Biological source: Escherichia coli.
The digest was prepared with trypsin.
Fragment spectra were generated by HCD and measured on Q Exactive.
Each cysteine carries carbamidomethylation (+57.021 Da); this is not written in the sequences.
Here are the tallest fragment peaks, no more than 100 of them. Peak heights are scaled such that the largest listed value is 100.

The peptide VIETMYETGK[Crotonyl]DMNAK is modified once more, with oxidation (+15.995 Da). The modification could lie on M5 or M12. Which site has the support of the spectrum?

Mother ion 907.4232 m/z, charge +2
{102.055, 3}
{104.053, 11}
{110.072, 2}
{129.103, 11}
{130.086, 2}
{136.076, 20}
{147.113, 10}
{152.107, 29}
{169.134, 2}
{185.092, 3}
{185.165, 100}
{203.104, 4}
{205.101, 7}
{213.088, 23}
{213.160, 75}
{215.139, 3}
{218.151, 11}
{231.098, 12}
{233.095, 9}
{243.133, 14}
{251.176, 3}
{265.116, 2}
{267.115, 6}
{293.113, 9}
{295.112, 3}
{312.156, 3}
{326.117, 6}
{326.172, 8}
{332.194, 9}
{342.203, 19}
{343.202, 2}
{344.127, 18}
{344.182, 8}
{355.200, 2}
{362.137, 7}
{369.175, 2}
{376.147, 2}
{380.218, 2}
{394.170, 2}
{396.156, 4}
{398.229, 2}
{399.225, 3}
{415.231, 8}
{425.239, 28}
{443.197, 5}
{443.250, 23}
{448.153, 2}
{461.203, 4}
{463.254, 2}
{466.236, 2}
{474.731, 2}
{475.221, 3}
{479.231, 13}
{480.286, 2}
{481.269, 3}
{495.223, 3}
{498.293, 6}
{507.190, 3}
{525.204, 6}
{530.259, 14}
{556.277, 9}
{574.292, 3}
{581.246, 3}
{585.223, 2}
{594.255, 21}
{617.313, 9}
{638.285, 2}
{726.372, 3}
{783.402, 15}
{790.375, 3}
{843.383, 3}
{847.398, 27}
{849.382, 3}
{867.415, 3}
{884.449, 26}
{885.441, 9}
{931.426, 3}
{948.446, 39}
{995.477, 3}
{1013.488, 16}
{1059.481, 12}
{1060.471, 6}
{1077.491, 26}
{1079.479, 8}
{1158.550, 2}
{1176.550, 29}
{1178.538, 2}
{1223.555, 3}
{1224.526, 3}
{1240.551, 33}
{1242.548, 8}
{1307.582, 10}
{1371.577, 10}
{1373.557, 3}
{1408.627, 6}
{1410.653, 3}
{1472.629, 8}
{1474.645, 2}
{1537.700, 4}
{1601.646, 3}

Agreement with y7 at 847.398, y8 at 948.446 and y10 at 1240.551 is found for M12 but not for M5. VIETMYETGK[Crotonyl]DM[Oxidation]NAK, modified at M12.

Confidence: 99%
Matched peaks:
102.055: immonium E
104.053: immonium M
129.103: y1-H2O
130.086: y1-NH3
136.076: immonium Y
147.113: y1
185.165: a2
203.104: internal ET-CO
205.101: internal TM-CO
213.088: internal ET-H2O
213.160: b2
215.139: internal IE-CO
218.151: y2
231.098: internal ET
233.095: internal TM
243.133: internal IE
267.115: internal MY-CO
293.113: internal YE
295.112: internal MY
312.156: internal K[Crotonyl]D
326.172: internal IET-H2O
332.194: y3
342.203: b3
344.127: internal ETM-H2O
344.182: internal IET
355.200: internal TGK[Crotonyl]
362.137: internal ETM
369.175: internal GK[Crotonyl]D
396.156: internal TMY
415.231: y4-CH4SO
425.239: b4-H2O
443.250: b4
448.153: internal DM[Oxidation]NA
474.731: y8^2+
475.221: internal IETM
479.231: y4
525.204: internal ETMY
530.259: y5-CH4SO
556.277: b5-H2O
574.292: b5
594.255: y5
783.402: y7-CH4SO
790.375: y6
847.398: y7
849.382: y14-NH3^2+
884.449: y8-CH4SO
931.426: y8-NH3
948.446: y8
1013.488: y9-CH4SO
1059.481: y9-H2O
1060.471: y9-NH3
1077.491: y9
1176.550: y10-CH4SO
1240.551: y10
1371.577: y11
1472.629: y12